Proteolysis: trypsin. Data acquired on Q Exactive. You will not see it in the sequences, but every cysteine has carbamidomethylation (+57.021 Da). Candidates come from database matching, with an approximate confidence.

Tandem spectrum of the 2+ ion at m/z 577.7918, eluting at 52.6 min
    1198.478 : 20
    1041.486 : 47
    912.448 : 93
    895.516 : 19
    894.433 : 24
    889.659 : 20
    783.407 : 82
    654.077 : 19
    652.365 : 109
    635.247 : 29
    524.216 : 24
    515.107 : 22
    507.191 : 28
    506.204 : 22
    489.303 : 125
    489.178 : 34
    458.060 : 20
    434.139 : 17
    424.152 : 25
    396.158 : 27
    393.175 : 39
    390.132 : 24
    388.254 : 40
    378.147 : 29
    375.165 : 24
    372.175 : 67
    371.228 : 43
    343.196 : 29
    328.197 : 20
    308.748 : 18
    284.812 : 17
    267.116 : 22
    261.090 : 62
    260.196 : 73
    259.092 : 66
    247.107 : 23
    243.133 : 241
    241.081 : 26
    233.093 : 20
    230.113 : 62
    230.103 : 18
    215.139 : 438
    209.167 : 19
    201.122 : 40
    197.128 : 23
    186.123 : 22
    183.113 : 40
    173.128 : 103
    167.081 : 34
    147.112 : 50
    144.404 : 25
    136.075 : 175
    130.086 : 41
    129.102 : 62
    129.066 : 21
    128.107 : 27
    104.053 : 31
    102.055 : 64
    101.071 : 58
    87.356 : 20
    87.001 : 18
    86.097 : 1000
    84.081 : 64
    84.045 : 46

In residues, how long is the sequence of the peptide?
The peptide has 9 residues.

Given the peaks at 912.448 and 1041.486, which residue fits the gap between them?
The two peaks differ by 129.038; this matches glutamate (E), residue mass 129.043.

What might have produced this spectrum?
1) IEEMYTQIK - 0.99

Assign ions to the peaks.
- 147.112: y1
- 260.196: y2
- 388.254: y3
- 489.303: y4
- 652.365: y5
- 783.407: y6
- 912.448: y7
- 1041.486: y8
- 243.133: b2
- 372.175: b3
- 129.102: y1-H2O
- 130.086: y1-NH3
- 371.228: y3-NH3
- 894.433: y7-H2O
- 215.139: a2
- 230.113: internal TQ
- 233.093: internal EM-CO
- 241.081: internal EE-H2O
- 259.092: internal EE
- 261.090: internal EM
- 343.196: internal TQI
- 375.165: internal YTQ-H2O
- 378.147: internal MYT-H2O
- 390.132: internal EEM
- 393.175: internal YTQ
- 396.158: internal MYT
- 424.152: internal EMY
- 524.216: internal MYTQ
- 84.045: immonium E-H2O
- 84.081: immonium K-NH3
- 86.097: immonium L/I
- 101.071: immonium Q
- 102.055: immonium E
- 104.053: immonium M
- 136.075: immonium Y